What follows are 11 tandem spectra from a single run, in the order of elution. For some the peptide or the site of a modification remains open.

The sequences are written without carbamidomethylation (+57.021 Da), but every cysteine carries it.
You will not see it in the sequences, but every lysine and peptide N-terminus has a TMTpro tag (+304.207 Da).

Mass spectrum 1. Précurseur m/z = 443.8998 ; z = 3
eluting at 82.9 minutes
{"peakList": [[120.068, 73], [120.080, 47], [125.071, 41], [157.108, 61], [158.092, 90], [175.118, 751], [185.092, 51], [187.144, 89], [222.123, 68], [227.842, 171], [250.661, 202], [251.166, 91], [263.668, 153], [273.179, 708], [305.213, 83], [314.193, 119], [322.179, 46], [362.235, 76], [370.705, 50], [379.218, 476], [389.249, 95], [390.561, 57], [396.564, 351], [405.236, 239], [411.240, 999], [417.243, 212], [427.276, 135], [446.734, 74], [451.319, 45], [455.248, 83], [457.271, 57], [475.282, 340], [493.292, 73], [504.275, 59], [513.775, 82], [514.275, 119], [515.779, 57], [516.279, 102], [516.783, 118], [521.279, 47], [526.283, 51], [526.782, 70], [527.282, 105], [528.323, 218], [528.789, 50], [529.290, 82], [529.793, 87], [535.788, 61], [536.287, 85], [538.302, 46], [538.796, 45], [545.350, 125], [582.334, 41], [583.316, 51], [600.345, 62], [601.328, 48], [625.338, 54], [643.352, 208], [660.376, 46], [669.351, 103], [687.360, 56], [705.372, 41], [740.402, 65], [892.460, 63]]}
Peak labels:
175.118 y1
545.350 y4
273.179 y4^2
660.376 y5
379.218 y6^2
157.108 y1-H2O
158.092 y1-NH3
314.193 y2-NH3
427.276 y3-NH3
528.323 y4-NH3
643.352 y5-NH3
322.179 y5-NH3^2
740.402 y6-NH3
370.705 y6-NH3^2
475.282 b2-H3PO4
687.360 b4-H3PO4
411.240 p-H3PO4^3
583.316 internal PDTLR
305.213 cleaved tag
Candidate: TS(ph)PDTLRR
How sure: more likely than not
Close rivals: T(ph)SPDTLRR, less likely
The peaks do not settle the modification site.

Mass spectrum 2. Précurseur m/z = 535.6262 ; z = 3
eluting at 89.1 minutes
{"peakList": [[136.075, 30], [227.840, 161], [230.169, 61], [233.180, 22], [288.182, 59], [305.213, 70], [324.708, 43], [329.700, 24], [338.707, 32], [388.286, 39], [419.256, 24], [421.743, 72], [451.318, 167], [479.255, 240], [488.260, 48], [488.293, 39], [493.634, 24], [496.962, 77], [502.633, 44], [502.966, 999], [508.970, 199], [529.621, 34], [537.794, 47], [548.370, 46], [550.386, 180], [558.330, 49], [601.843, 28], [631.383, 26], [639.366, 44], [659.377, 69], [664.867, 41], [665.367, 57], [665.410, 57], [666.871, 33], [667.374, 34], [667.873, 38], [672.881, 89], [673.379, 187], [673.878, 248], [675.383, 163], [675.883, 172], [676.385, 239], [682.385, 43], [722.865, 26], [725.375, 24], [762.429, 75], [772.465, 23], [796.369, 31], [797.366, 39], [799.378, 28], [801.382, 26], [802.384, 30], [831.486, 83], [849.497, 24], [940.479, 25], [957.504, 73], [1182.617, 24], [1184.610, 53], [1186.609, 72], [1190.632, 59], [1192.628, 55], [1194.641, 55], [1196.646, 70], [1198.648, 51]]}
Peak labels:
451.318 y1
550.386 y2
665.410 y3
1186.609 y7
419.256 b1
288.182 b2^2
338.707 b3^2
831.486 y5-H3PO4
558.330 b2-NH3
659.377 b3-NH3
329.700 b3-H2O^2
421.743 b5-H3PO4^2
957.504 b6-H3PO4
479.255 b6-H3PO4^2
502.966 p-H3PO4^3
529.621 p-H2O^3
305.213 cleaved tag
Candidate: NRTPS(ph)DVK
How sure: about even
Close rivals: NRT(ph)PSDVK, about even
The peaks do not settle the modification site.

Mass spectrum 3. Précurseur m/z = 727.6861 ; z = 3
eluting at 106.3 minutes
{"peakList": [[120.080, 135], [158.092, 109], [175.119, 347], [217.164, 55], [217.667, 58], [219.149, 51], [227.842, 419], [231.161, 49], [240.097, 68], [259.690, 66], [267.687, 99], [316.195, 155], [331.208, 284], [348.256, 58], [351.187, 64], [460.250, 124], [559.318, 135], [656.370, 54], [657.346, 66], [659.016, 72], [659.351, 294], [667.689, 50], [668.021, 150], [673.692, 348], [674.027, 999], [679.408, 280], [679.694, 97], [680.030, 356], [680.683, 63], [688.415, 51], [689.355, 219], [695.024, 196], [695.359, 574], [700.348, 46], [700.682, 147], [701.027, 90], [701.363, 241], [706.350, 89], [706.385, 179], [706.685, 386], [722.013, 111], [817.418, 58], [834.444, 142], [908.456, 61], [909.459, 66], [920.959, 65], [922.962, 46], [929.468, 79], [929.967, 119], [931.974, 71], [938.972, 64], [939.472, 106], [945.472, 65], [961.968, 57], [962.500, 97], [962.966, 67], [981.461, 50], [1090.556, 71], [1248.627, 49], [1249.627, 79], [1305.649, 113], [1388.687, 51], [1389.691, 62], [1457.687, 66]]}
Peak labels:
175.119 y1
331.208 y3
460.250 y4
559.318 y5
706.385 y6
834.444 y7
962.500 y8
1090.556 y9
1248.627 y11
1305.649 y12
231.161 b1^2
158.092 y1-NH3
689.355 y6-NH3
817.418 y7-NH3
945.472 y8-NH3
1388.687 y13-CH4SO
316.195 b3-H3PO4^2
1249.627 b9-H3PO4
701.363 a3
695.024 p-H3PO4^3
706.350 p-CH4SO^3
722.013 p-NH3^3
120.080 imm. F
1389.691 y13-CH4SO M+1
Candidate: RTS(ph)M(ox)GGTQQQFVEGVR
How sure: more likely than not
Close rivals: RT(ph)SM(ox)GGTQQQFVEGVR, less likely
The peaks do not settle the modification site.

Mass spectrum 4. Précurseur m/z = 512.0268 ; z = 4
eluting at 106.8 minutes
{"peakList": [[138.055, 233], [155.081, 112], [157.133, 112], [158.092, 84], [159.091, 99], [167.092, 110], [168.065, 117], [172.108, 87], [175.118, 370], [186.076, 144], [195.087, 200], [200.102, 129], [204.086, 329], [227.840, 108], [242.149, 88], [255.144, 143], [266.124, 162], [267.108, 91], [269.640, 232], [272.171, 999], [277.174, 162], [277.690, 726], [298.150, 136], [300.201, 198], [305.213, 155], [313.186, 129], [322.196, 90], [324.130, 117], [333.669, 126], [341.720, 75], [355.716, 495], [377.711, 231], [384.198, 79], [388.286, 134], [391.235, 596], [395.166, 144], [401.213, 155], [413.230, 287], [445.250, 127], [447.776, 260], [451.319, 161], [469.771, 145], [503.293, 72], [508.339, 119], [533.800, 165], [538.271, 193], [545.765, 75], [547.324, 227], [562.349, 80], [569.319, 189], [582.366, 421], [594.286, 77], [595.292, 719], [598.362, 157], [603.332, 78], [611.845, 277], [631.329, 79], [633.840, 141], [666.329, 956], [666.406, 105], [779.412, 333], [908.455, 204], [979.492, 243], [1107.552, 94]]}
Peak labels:
175.118 y1
272.171 y2
538.271 y4
269.640 y4^2
666.329 y5
333.669 y5^2
779.412 y6
979.492 y8
533.800 b6^2
633.840 b8^2
158.092 y1-NH3
255.144 y2-NH3
313.186 internal ALQ
395.166 internal QEH
305.213 cleaved tag
Candidate: RVFEMVEALQEHPR
How sure: highly likely
Calculated mass: 2044.0849 Da
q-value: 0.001

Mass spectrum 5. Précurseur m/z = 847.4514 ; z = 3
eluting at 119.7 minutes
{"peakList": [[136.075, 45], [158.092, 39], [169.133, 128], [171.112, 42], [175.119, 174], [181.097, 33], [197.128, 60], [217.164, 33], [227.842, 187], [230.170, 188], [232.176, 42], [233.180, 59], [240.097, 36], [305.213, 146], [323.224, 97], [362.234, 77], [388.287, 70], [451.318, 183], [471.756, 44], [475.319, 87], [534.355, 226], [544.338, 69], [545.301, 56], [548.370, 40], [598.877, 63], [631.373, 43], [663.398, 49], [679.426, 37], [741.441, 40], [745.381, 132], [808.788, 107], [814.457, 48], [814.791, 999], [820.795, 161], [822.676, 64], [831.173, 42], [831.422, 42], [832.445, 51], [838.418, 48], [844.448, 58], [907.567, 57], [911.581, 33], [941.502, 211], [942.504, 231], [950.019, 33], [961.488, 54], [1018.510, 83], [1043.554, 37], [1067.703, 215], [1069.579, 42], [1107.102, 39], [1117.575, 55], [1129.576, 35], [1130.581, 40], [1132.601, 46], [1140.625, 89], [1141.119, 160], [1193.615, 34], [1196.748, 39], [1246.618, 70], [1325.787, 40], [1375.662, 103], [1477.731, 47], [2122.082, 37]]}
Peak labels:
451.318 y1
1067.703 y4
534.355 y4^2
1196.748 y5
598.877 y5^2
1325.787 y6
663.398 y6^2
741.441 y8^2
950.019 y12^2
362.234 b1
475.319 b2
941.502 y12-NH3^2
544.338 b3-H3PO4
631.373 b4-H3PO4
832.445 b6-H3PO4
961.488 b7-H3PO4
1018.510 b8-H3PO4
1117.575 b9-H3PO4
1246.618 b10-H3PO4
1375.662 b11-H3PO4
814.791 p-H3PO4^3
305.213 cleaved tag
Candidate: GIS(ph)SSNEGVEEPSKK
How sure: highly likely
Close rivals: GISS(ph)SNEGVEEPSKK, less likely
The peaks do not settle the modification site.
Calculated mass: 2539.3352 Da
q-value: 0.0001

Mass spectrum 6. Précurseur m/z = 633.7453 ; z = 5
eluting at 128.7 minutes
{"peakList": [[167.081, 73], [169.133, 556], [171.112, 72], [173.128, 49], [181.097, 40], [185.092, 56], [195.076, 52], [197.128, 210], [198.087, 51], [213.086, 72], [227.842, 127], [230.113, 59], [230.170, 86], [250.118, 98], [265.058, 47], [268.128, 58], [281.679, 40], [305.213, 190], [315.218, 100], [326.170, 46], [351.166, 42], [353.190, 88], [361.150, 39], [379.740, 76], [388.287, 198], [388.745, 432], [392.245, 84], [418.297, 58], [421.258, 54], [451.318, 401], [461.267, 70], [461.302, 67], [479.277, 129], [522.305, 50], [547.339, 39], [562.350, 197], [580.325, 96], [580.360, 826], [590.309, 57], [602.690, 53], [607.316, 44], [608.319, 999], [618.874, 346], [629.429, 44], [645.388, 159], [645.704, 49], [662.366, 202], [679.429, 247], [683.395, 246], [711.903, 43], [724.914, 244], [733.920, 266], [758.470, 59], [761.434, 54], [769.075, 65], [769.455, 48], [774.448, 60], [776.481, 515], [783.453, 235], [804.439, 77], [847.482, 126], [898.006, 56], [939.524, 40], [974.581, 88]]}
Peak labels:
451.318 y1
580.360 y2
679.429 y3
776.481 y4
388.745 y4^2
974.581 y6
392.245 b1
479.277 b2
608.319 b3
804.439 b5
618.874 b6^2
683.395 b7^2
733.920 b8^2
783.453 b9^2
847.482 b10^2
898.006 b11^2
562.350 y2-H2O
281.679 y2-H2O^2
758.470 y4-H2O
379.740 y4-H2O^2
522.305 y7-H3PO4^2
461.267 b2-H2O
590.309 b3-H2O
724.914 b8-H2O^2
774.448 b9-H2O^2
939.524 b12-H2O^2
580.325 a3
169.133 internal PV-CO
197.128 internal PV
230.113 internal QT
265.058 internal S(ph)P
326.170 internal EPV
629.429 internal PVK
305.213 cleaved tag
Candidate: SSEPVKETVQTTQS(ph)PTPVEK
How sure: highly likely
Close rivals: SSEPVKETVQTT(ph)QSPTPVEK, less likely
The peaks do not settle the modification site.
Calculated mass: 3163.6835 Da
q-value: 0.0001

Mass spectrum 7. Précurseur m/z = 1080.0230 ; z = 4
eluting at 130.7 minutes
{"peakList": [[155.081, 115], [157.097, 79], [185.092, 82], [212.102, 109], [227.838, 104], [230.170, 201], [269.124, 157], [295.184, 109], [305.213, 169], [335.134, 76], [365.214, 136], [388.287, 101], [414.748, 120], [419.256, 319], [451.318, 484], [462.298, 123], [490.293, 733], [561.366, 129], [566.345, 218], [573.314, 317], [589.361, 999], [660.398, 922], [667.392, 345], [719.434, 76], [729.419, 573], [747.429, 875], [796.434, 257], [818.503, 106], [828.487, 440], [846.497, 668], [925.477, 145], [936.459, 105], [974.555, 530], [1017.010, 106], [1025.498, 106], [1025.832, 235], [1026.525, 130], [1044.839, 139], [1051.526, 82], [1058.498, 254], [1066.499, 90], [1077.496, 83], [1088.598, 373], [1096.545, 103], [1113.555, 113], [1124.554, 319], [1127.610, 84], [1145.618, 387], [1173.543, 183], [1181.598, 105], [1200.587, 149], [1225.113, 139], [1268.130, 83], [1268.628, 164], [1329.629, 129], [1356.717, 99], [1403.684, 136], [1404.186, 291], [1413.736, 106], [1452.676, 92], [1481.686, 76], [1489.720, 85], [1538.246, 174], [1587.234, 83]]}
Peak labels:
451.318 y1
566.345 y2
667.392 y3
796.434 y4
925.477 y5
1026.525 y6
1113.555 y7
1200.587 y8
1329.629 y9
1173.543 y16^2
1452.676 y22^2
419.256 b1
490.293 b2
589.361 b3
660.398 b4
747.429 b5
846.497 b6
974.555 b7
1088.598 b8
1145.618 b9
1356.717 b12
1413.736 b13
1017.010 y13-H3PO4^2
1124.554 y16-H3PO4^2
1268.130 y19-H3PO4^2
1403.684 y22-H3PO4^2
729.419 b5-H2O
828.487 b6-H2O
1127.610 b9-H2O
462.298 a2
561.366 a3
719.434 a5
818.503 a6
155.081 internal GP
157.097 internal PS-CO
185.092 internal PS
212.102 internal GPG
269.124 internal NGP
305.213 cleaved tag
1268.628 y19-H3PO4^2 M+1
1404.186 y22-H3PO4^2 M+1
Candidate: NAVASVQNGPGGGPSSSSIGSASKS(ph)DESSTEETDK
How sure: about even
Close rivals: NAVASVQNGPGGGPSSSSIGSAS(ph)KSDESSTEETDK, about even; NAVASVQNGPGGGPSSSSIGS(ph)ASKSDESSTEETDK, less likely
The peaks do not settle the modification site.

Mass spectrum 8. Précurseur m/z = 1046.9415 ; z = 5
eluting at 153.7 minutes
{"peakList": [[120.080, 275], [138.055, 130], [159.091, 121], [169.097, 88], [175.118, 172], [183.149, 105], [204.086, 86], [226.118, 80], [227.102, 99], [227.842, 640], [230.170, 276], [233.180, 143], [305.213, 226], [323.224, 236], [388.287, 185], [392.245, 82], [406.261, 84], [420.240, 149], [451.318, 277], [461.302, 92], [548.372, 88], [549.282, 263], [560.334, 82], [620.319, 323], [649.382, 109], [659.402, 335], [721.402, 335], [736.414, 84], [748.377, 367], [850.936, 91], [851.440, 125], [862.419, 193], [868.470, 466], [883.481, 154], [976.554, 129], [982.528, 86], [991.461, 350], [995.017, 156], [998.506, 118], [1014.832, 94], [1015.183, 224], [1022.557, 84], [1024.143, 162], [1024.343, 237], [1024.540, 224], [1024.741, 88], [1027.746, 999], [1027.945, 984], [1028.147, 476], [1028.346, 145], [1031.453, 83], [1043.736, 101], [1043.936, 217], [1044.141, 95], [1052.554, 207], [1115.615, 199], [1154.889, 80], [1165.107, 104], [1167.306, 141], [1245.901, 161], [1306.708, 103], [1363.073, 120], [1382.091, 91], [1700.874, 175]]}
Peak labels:
175.118 y1
420.240 b1
549.282 b2
620.319 b3
748.377 b4
862.419 b5
991.461 b6
1700.874 y13-H3PO4
850.936 y13-H3PO4^2
1115.615 y15-H3PO4^2
1031.453 b7-NH3
392.245 a1
305.213 cleaved tag
851.440 y13-H3PO4^2 M+1
Candidate: DEAQNEGPATESEAPLKEDGLLPKPLSS(ph)GGEEEEKPR
How sure: about even
Close rivals: DEAQNEGPATESEAPLKEDGLLPKPLS(ph)SGGEEEEKPR, about even
The peaks do not settle the modification site.

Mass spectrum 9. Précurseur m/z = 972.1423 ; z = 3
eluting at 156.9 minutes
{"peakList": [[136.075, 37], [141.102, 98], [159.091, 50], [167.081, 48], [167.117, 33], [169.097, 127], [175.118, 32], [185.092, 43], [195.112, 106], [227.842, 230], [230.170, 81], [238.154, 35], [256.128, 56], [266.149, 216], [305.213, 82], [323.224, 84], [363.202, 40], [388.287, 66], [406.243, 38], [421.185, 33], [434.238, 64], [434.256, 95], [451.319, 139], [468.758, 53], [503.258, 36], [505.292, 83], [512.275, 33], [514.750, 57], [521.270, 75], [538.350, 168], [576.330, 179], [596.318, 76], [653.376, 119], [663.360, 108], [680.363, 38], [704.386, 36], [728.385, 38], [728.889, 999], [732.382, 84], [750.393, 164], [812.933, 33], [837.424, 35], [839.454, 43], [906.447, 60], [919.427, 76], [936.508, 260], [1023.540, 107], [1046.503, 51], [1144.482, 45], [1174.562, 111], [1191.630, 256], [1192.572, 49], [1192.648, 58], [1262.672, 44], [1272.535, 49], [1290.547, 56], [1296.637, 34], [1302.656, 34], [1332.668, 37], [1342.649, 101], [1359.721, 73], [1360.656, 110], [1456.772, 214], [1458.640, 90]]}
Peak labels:
451.319 y1
538.350 y2
653.376 y3
839.454 y4
936.508 y5
468.758 y5^2
1023.540 y6
512.275 y6^2
1191.630 y8
596.318 y8^2
1262.672 y9
1359.721 y10
680.363 y10^2
1456.772 y11
728.889 y11^2
812.933 y13^2
434.256 b1
505.292 b2
576.330 b3
663.360 b4
750.393 b5
837.424 b6
1290.547 b10
1458.640 b12
732.382 b5-H2O
906.447 b7-H3PO4
1144.482 b9-H2O
1192.572 b10-H3PO4
1272.535 b10-H2O
1360.656 b12-H3PO4
141.102 internal PA-CO
167.081 internal SP-H2O
167.117 internal PP-CO
169.097 internal PA
185.092 internal SP
195.112 internal PP
256.128 internal PAS
266.149 internal PAP
363.202 internal PAPP
434.238 internal PAPPA
521.270 internal PPAPAS
159.091 imm. W
305.213 cleaved tag
Candidate: EAASSSS(ph)GTQPAPPAPASPWDSK
How sure: highly likely
Close rivals: EAASSS(ph)SGTQPAPPAPASPWDSK, less likely
The peaks do not settle the modification site.
Calculated mass: 2913.4043 Da
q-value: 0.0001

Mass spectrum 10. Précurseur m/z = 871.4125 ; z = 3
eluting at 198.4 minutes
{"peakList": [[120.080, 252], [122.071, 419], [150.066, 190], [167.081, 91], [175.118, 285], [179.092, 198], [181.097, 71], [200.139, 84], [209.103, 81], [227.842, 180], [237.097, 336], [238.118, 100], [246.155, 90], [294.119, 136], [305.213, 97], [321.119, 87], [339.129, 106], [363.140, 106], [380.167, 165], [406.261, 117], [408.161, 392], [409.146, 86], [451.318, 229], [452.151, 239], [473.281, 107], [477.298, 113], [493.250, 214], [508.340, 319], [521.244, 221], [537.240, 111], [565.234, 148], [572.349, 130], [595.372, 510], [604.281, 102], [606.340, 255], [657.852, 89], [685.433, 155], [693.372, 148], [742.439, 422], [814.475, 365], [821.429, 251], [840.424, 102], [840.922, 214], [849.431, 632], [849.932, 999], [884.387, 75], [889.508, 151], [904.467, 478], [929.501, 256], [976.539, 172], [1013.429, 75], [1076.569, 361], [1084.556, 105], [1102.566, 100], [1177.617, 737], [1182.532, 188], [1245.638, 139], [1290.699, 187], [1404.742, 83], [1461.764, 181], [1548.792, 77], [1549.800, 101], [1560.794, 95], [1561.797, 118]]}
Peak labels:
451.318 y1
508.340 y2
595.372 y3
742.439 y4
889.508 y5
976.539 y6
406.261 b1
477.298 b2
606.340 b3
693.372 b4
821.429 b5
657.852 y10-H3PO4^2
904.467 b6-H3PO4
1102.566 b8-H3PO4
1182.532 b8-H2O
120.080 imm. F
305.213 cleaved tag
Candidate: TAESQT(ph)PTPS(ph)ATSFFSGK
How sure: more likely than not
Close rivals: TAESQT(ph)PTPSAT(ph)SFFSGK, less likely
The peaks do not settle the modification site.

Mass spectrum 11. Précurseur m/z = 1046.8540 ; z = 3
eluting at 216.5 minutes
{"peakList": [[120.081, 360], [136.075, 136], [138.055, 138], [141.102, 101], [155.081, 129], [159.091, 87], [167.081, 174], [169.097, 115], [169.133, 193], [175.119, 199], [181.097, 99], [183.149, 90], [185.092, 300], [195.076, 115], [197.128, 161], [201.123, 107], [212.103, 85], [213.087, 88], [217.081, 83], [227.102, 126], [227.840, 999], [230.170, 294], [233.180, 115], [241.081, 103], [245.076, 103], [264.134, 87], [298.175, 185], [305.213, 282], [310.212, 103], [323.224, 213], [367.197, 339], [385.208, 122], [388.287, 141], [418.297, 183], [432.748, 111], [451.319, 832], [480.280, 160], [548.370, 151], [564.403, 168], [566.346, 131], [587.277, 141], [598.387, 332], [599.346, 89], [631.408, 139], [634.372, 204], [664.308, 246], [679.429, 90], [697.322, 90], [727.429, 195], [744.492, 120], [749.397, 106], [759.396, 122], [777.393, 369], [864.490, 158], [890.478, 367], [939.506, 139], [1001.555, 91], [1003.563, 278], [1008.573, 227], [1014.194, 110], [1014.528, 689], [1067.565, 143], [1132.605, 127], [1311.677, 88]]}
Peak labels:
451.319 y1
598.387 y2
727.429 y3
864.490 y4
432.748 y4^2
418.297 b1
634.372 b3
1001.555 b7-H3PO4
1014.194 p-H3PO4^3
120.081 imm. F
305.213 cleaved tag
Candidate: ISELGS(ph)QLSDEAVEDGLFHEFK
How sure: more likely than not
Close rivals: ISELGSQLS(ph)DEAVEDGLFHEFK, less likely
The peaks do not settle the modification site.

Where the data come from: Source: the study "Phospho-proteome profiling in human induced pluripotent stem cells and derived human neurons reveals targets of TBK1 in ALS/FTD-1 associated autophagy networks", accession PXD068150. Species of origin: Homo sapiens. The sample: method: TMTpro 18-plex, Orbitrap HCD MS2. Proteins were subjected to digestion with trypsin. Which fragmentation method? HCD.